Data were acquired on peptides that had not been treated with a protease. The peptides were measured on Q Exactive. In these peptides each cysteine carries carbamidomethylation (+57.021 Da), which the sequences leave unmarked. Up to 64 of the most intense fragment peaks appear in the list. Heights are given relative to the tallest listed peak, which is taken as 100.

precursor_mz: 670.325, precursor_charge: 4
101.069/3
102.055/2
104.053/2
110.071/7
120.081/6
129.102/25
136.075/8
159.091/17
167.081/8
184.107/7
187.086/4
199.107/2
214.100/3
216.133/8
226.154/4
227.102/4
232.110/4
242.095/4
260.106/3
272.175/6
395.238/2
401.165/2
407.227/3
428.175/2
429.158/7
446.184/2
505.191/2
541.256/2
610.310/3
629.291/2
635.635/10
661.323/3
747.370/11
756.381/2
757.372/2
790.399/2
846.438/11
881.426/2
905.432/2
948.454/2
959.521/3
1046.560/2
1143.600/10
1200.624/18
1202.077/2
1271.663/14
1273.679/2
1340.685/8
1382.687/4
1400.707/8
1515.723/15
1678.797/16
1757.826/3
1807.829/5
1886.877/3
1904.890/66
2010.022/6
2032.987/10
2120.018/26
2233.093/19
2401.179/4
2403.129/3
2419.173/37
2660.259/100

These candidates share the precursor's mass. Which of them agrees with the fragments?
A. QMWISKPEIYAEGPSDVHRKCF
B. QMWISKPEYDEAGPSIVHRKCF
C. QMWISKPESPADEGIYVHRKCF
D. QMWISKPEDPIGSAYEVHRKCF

The peptide is QMWISKPEYDEAGPSIVHRKCF (B).

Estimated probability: 0.99
Fragment annotation:
- 101.069: a1
- 102.055: imm(E)
- 104.053: imm(M)
- 110.071: imm(H)
- 120.081: imm(F)
- 136.075: imm(Y)
- 159.091: imm(W)
- 199.107: internal PE-CO
- 216.133: internal SK
- 226.154: internal KP
- 227.102: internal PE
- 232.110: a2
- 242.095: b2-H2O
- 260.106: b2
- 428.175: b3-H2O
- 429.158: b3-NH3
- 446.184: b3
- 505.191: internal PEYD
- 541.256: b4-H2O
- 610.310: y4
- 635.635: y16 3+
- 747.370: y5
- 756.381: b6-H2O
- 757.372: b6-NH3
- 846.438: y6
- 959.521: y7
- 1046.560: y8
- 1143.600: y9
- 1200.624: y10
- 1271.663: y11
- 1382.687: y12-H2O
- 1400.707: y12
- 1515.723: y13
- 1678.797: y14
- 1807.829: y15
- 1886.877: y16-H2O
- 1904.890: y16
- 2032.987: y17
- 2120.018: y18
- 2233.093: y19
- 2401.179: y20-H2O
- 2419.173: y20